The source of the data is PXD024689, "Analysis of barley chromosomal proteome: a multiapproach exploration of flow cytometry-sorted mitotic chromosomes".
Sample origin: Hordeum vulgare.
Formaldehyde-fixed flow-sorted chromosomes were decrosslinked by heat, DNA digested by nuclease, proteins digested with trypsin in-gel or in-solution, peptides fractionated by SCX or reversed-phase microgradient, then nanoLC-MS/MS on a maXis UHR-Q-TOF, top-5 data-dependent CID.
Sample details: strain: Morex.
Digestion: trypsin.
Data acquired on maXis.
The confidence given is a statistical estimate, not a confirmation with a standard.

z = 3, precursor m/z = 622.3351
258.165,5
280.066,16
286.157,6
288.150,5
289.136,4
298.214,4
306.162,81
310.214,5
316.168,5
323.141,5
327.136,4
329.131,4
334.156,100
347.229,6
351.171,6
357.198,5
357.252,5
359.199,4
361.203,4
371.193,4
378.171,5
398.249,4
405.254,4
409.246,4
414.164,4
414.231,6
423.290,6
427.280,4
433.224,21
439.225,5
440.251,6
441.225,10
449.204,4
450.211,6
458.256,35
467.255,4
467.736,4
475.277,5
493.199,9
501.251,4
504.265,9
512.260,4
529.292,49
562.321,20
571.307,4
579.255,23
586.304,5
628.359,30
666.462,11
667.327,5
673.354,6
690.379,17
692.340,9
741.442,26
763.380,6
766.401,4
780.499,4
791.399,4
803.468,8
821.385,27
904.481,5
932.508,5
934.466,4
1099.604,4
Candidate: FWVAYVDDKLVAPWR (confident, 99%)
Molecular formula: C92H129N21O21; Calculated monoisotopic mass: 1863.9672 Da; Mass error: +8.7 ppm; Share of listed intensity explained: 57%; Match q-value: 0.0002; Observed mass: 1863.983 Da; Residues the ladder does not order: F1-W2, D7-K9, W14-R15
Fragment ions:
258.165,5 "?"
280.066,16 "?"
286.157,6 "int(WV)"
288.150,5 "?"
289.136,4 "?"
298.214,4 "?"
306.162,81 "a2"
310.214,5 "?"
316.168,5 "?"
323.141,5 "?"
327.136,4 "?"
329.131,4 "?"
334.156,100 "b2"
347.229,6 "?"
351.171,6 "?"
357.198,5 "int(WVA)"
357.252,5 "?"
359.199,4 "?"
361.203,4 "y2"
371.193,4 "?"
378.171,5 "int(YVD)"
398.249,4 "?"
405.254,4 "?"
409.246,4 "?"
414.164,4 "?"
414.231,6 "?"
423.290,6 "?"
427.280,4 "?"
433.224,21 "b3"
439.225,5 "?"
440.251,6 "?"
441.225,10 "y3-NH3"
449.204,4 "int(AYVD)"
450.211,6 "?"
458.256,35 "y3"
467.255,4 "?"
467.736,4 "?"
475.277,5 "?"
493.199,9 "int(YVDD)"
501.251,4 "?"
504.265,9 "b4"
512.260,4 "y4-NH3"
529.292,49 "y4"
562.321,20 "?"
571.307,4 "?"
579.255,23 "?"
586.304,5 "?"
628.359,30 "y5"
666.462,11 "?"
667.327,5 "b5"
673.354,6 "?"
690.379,17 "?"
692.340,9 "?"
741.442,26 "y6"
763.380,6 "?"
766.401,4 "b6"
780.499,4 "?"
791.399,4 "?"
803.468,8 "?"
821.385,27 "?"
904.481,5 "?"
932.508,5 "?"
934.466,4 "?"
1099.604,4 "y9"